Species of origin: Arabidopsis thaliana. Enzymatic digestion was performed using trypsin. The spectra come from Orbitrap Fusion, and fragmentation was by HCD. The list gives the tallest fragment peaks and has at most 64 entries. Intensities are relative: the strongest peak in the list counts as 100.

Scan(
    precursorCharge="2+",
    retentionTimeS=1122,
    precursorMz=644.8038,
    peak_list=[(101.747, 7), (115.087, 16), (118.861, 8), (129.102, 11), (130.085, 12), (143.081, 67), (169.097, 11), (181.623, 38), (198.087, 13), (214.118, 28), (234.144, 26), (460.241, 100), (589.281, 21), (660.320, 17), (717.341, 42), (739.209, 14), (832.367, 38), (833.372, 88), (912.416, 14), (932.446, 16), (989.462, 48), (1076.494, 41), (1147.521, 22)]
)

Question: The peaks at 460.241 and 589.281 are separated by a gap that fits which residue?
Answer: Observed 129.040, residue mass 129.043, matched to glutamate (E).

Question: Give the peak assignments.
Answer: y2 +SK at 234.144, y4 +PE at 460.241, y5 +E at 589.281, y6 +A at 660.320, y7 +G at 717.341, y8 +D at 832.367, b2 +AA at 143.081, b3 +A at 214.118, y1-H2O at 129.102, y1-NH3 at 130.085, a2 at 115.087

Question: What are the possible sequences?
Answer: AAASGVDGAEPESK
Chance of being right: 0.99

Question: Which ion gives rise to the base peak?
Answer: m/z 460.241 = y4; the last 4 residues (PESK), charge 1+.

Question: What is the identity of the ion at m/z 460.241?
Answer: The signal at m/z 460.241 corresponds to y4, namely the last 4 residues (PESK), charge 1+.

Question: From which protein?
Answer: Large ribosomal subunit protein cL37 (PSRP5, Q9LER7), residues 65 to 78.